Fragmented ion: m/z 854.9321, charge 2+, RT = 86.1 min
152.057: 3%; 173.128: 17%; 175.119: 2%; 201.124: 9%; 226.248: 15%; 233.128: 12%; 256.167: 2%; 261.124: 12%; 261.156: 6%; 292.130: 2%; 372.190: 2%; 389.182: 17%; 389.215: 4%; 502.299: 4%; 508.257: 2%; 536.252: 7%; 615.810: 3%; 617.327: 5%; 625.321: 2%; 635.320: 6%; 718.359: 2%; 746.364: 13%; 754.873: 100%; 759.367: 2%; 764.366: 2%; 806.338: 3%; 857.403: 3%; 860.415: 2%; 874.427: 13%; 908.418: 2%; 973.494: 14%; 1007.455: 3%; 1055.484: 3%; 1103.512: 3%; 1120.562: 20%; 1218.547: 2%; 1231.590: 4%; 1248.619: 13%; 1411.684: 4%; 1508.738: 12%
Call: SIPYQFVQEDLQNK
Confidence in the match: almost certain
PTMs: none
Molecular formula: C77H117N19O25
Calculated mass: 1707.8468 Da
Precursor mass error: +1.7 ppm
Cleavages seen: 11 of 13
Measured neutral mass: 1707.850 Da
Peak assignments:
152.057: 3% <unknown>; 173.128: 17% <a2>; 175.119: 2% <unknown>; 201.124: 9% <b2>; 226.248: 15% <unknown>; 233.128: 12% <internal-PY-28>; 256.167: 2% <unknown>; 261.124: 12% <internal-PY>; 261.156: 6% <y2>; 292.130: 2% <internal-YQ>; 372.190: 2% <y3-17>; 389.182: 17% <internal-PYQ>; 389.215: 4% <y3>; 502.299: 4% <y4>; 508.257: 2% <unknown>; 536.252: 7% <internal-PYQF>; 615.810: 3% <y10-18^2+>; 617.327: 5% <y5>; 625.321: 2% <unknown>; 635.320: 6% <internal-PYQFV>; 718.359: 2% <b6-18>; 746.364: 13% <y6>; 754.873: 100% <y12^2+>; 759.367: 2% <unknown>; 764.366: 2% <unknown>; 806.338: 3% <unknown>; 857.403: 3% <y7-17>; 860.415: 2% <unknown>; 874.427: 13% <y7>; 908.418: 2% <unknown>; 973.494: 14% <y8>; 1007.455: 3% <unknown>; 1055.484: 3% <unknown>; 1103.512: 3% <unknown>; 1120.562: 20% <y9>; 1218.547: 2% <unknown>; 1231.590: 4% <y10-17>; 1248.619: 13% <y10>; 1411.684: 4% <y11>; 1508.738: 12% <y12>

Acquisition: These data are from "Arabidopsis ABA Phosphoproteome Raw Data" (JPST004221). The sample was prepared from Arabidopsis thaliana. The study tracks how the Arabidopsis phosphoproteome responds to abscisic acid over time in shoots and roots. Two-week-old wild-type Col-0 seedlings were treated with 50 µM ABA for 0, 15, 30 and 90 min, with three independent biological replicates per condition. Recorded for this sample: strain: Col-0; genotype: wild type; material: root; treatment: abscisic acid (ABA); dose: 50 µM; time: 0 min; extract: phosphopeptide enrichment (HAMMOC). The digest was prepared with trypsin. Spectra were recorded on Q Exactive using HCD fragmentation.